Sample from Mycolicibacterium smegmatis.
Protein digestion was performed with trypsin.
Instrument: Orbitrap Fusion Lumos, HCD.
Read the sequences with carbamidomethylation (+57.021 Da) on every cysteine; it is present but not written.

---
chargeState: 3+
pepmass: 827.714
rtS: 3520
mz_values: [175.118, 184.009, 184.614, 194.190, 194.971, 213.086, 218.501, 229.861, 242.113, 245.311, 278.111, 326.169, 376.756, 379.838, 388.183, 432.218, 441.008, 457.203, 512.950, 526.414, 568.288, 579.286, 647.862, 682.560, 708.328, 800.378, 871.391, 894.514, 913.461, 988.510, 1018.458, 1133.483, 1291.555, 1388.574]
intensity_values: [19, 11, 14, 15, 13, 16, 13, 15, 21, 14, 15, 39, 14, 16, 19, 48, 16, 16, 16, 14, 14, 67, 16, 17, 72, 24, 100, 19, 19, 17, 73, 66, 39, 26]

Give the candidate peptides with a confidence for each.
TSAQSPDLLYNGTDFYEFGAER
Estimated probability: 99%

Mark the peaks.
871.39 y7; 1018.46 y8; 708.33 y6; 579.29 y5; 1133.48 y9; 432.22 y4; 1291.56 y11; 326.17 int(PDL); 1388.57 y12-NH3; 800.38 b8; 242.11 b3-H2O; 913.46 b9; 175.12 y1; 388.18 b4; 457.20 b5-H2O; 213.09 int(PD); 278.11 int(YN)

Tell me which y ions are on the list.
y1, y4, y5, y6, y7, y8, y9 and y11.

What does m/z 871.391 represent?
The peak at m/z 871.391 is the ion y7, which here means the last 7 residues (YEFGAER), charge 1+.